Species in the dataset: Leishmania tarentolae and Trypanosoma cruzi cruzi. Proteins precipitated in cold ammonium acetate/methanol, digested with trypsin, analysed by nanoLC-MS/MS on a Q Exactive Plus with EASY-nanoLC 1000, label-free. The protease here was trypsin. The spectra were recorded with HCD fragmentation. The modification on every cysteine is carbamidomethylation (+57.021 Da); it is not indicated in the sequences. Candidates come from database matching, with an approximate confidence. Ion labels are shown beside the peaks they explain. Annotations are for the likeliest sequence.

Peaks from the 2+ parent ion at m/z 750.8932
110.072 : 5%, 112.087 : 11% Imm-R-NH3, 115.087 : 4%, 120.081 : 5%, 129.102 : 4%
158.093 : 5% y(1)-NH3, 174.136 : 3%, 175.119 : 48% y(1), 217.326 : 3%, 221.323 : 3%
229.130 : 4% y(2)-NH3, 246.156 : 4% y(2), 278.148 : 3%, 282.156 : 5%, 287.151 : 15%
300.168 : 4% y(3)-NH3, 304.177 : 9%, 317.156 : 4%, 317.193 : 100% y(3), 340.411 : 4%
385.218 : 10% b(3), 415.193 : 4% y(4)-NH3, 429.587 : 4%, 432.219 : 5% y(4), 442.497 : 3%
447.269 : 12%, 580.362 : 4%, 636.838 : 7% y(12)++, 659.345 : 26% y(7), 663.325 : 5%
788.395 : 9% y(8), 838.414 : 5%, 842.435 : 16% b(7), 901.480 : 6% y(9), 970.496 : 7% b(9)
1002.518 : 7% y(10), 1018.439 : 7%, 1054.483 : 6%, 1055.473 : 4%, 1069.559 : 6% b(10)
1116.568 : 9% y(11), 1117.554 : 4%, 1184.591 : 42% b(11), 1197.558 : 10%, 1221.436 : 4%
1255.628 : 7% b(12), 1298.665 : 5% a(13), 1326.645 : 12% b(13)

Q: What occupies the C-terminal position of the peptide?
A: Arginine (R)

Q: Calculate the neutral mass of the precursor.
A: The neutral mass is 1499.772 Da, from (m/z − 1.00728) × 2.

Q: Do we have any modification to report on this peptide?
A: No, nothing to report.

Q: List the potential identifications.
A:
  IDRNTLEGAVDAAR [99%]

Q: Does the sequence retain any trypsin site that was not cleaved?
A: Total missed: 1 (after R3).

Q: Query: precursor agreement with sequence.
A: m/z (calc) = 750.8919; error = +1.8 ppm.

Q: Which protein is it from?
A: Uncharacterized protein (LtaPh_2316300, A0A640KGG8, Leishmania tarentolae), residues 762 to 775.